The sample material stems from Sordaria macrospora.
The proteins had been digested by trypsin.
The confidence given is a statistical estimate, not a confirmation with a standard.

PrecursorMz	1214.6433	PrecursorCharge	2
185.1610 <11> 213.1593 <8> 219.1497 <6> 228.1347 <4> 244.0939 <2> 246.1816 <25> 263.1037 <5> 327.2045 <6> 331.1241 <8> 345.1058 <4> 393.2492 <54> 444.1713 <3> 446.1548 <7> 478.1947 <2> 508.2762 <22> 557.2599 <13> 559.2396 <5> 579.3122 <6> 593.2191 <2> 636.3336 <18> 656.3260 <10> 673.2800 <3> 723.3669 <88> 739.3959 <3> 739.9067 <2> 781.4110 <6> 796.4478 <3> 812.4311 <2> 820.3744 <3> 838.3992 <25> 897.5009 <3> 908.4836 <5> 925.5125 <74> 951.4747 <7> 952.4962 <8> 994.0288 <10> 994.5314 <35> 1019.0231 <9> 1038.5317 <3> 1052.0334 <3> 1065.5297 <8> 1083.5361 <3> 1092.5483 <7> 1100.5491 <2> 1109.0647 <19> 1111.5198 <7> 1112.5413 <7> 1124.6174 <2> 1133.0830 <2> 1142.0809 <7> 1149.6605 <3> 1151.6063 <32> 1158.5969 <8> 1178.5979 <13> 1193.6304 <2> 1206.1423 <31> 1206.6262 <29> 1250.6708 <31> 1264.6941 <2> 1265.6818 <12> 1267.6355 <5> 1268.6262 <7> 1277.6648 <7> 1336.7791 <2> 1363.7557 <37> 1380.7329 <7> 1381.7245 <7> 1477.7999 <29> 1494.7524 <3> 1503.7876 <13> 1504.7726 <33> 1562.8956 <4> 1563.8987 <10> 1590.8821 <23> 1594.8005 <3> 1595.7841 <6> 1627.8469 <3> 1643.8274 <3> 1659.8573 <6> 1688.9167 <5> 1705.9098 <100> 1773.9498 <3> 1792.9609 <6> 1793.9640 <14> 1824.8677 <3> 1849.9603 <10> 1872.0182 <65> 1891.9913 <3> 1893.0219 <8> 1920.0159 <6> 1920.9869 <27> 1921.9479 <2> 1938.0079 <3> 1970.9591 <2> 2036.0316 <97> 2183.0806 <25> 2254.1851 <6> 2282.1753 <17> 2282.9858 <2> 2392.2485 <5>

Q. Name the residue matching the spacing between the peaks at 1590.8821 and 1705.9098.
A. Observed difference: 115.0277. Matching residue: aspartate (D). Residue mass: 115.0269.

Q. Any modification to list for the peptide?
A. No, none to report.

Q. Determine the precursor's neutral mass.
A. Applying (m/z − 1.00728) × 2 yields 2427.272 Da.

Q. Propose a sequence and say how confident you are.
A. IVNDDVLRPEVLNLDSGADFVK (0.99)

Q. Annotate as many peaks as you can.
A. b2 213.1593; internal LN 228.1347; internal GAD 244.0939; y2 246.1816; internal DF 263.1037; b3 327.2045; internal DSGA 331.1241; internal NDD 345.1058; y3 393.2492; internal VNDD 444.1713; y4 508.2762; b5 557.2599; y5 579.3122; y6 636.3336; b6 656.3260; y7 723.3669; b13++ 739.3959; y8-H2O 820.3744; y8 838.3992; b8-NH3 908.4836; b8 925.5125; y9 951.4747; b18-NH3++ 952.4962; y18++ 994.0288; y10 1065.5297; b20-NH3++ 1083.5361; b21-NH3++ 1133.0830; b10 1151.6063; y11 1178.5979; p-NH3++ 1206.1423; b11 1250.6708; y12 1277.6648; b12 1363.7557; b13 1477.7999; y14 1503.7876; a14 1562.8956; b14 1590.8821; y15 1659.8573; b15 1705.9098; b16 1792.9609; b17 1849.9603; y17 1872.0182; b18 1920.9869; b19 2036.0316; b20 2183.0806; b21 2282.1753

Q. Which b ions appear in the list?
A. b2, b3, b5, b6, b8, b10, b11, b12, b13, b14, b15, b16, b17, b18, b19, b20 and b21.

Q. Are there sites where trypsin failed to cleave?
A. Zero.

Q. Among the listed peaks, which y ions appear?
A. y2, y3, y4, y5, y6, y7, y8, y9, y10, y11, y12, y14, y15, y17 and y18.